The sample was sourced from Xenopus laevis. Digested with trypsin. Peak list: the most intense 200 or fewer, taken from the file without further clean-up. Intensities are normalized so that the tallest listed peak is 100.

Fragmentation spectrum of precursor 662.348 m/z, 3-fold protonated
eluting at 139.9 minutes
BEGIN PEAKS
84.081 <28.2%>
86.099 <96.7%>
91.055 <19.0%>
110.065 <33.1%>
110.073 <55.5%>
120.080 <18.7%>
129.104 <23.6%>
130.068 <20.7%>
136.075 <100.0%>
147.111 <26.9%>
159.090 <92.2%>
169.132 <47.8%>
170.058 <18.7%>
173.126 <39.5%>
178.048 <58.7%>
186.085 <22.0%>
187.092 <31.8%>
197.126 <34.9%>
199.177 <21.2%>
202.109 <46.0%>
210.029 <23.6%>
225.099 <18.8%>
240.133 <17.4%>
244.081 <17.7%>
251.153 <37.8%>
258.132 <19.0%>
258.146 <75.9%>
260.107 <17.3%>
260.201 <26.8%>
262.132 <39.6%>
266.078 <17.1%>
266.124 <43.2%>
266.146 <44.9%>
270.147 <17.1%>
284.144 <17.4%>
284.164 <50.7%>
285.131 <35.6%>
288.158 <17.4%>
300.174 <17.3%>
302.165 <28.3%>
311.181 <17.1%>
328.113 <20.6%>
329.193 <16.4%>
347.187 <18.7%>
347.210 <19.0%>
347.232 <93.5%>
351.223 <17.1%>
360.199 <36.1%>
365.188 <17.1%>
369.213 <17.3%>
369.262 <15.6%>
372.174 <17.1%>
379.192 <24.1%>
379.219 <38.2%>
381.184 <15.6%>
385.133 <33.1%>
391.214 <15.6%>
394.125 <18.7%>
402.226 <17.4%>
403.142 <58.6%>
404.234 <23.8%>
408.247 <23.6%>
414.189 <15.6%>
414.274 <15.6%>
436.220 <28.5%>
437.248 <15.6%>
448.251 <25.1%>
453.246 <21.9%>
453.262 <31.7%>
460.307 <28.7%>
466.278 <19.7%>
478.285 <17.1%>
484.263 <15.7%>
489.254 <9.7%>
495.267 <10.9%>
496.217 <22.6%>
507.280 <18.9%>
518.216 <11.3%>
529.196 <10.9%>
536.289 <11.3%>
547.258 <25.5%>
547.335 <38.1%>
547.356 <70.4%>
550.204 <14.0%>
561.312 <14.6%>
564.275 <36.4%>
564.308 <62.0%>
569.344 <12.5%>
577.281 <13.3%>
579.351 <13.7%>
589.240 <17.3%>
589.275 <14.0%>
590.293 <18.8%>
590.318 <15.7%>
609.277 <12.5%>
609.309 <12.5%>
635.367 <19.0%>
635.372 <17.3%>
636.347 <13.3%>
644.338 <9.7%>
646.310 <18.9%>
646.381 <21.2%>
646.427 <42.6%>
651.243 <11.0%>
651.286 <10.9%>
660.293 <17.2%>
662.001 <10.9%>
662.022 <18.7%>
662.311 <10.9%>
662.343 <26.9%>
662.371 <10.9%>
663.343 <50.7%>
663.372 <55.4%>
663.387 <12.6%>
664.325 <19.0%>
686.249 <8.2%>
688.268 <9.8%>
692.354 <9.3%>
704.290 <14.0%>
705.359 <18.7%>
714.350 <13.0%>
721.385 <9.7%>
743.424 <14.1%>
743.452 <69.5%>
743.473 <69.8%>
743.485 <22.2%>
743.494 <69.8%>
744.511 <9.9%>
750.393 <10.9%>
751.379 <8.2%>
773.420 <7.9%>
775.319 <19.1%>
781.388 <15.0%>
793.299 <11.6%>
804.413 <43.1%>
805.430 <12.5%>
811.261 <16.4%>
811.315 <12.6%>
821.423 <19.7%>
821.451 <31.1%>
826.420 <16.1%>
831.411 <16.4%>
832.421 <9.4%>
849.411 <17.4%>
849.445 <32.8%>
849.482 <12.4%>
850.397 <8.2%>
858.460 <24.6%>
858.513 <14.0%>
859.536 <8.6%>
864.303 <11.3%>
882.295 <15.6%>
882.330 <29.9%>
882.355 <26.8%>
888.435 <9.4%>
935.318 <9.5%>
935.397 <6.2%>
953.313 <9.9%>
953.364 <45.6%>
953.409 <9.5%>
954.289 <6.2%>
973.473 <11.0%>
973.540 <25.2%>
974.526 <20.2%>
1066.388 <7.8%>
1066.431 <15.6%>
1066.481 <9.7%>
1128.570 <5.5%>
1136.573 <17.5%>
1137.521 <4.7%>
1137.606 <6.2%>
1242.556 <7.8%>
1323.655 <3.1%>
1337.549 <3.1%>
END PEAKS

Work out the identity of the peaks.
imm(K-NH3) = 84.08 | imm(L/I) = 86.10 | imm(H) = 110.07 | y1-H2O = 129.10 | imm(Y) = 136.08 | y1 = 147.11 | imm(W) = 159.09 | b2 = 186.09 | y2 = 260.20 | int(SIS-H2O) = 270.15 | int(SIS) = 288.16 | int(DDP) = 328.11 | y3 = 347.23 | int(HQV) = 365.19 | int(YDD) = 394.13 | b4 = 436.22 | y4 = 460.31 | a5 = 536.29 | b5-NH3 = 547.26 | y5 = 547.34 | b5 = 564.28 | b6-NH3 = 646.31 | y6 = 646.43 | precursor^3+ = 662.34 | y7 = 743.47 | a7 = 821.42 | b7-H2O = 831.41 | b7-H2O 13C = 832.42 | b7 = 849.45 | y8 = 858.46 | y9 = 973.54 | y10 = 1136.57 | b10 = 1242.56

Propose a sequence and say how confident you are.
GQLHQVWYDDPVSISLK
Probability: 0.99